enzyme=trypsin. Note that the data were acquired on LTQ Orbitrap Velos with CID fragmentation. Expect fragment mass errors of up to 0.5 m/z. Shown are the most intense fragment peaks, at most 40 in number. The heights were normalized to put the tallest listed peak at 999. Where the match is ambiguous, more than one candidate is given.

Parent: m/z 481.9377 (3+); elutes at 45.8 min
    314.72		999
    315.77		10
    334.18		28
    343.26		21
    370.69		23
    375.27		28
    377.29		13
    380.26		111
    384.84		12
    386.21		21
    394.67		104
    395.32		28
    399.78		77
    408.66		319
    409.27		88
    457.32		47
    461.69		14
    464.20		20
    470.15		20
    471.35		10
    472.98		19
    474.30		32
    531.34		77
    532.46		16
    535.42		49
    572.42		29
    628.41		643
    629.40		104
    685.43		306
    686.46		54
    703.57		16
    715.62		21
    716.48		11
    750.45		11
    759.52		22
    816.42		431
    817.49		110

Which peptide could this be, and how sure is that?
NKDITLMPGVSIR
Estimated probability: 0.99
Alternatives: -

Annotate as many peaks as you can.
314.72,y(6)^2
334.18,b(6)-18^2
343.26,b(6)^2
375.27,y(3)
380.26,y(7)^2
399.78,b(7)-18^2
408.66,b(7)^2
474.30,y(4)
531.34,y(5)
532.46,y(5) isotope
572.42,b(5)
628.41,y(6)
629.40,y(6) isotope
685.43,b(6)
686.46,b(6) isotope
759.52,y(7)
816.42,b(7)
817.49,b(7) isotope

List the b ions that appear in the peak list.
b5, b6 and b7.

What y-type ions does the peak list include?
y3, y4, y5, y6 and y7.

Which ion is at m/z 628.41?
The ion y(6) accounts for m/z 628.41: the last 6 residues (PGVSIR), charge 1+.

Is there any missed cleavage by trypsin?
1 (after K2).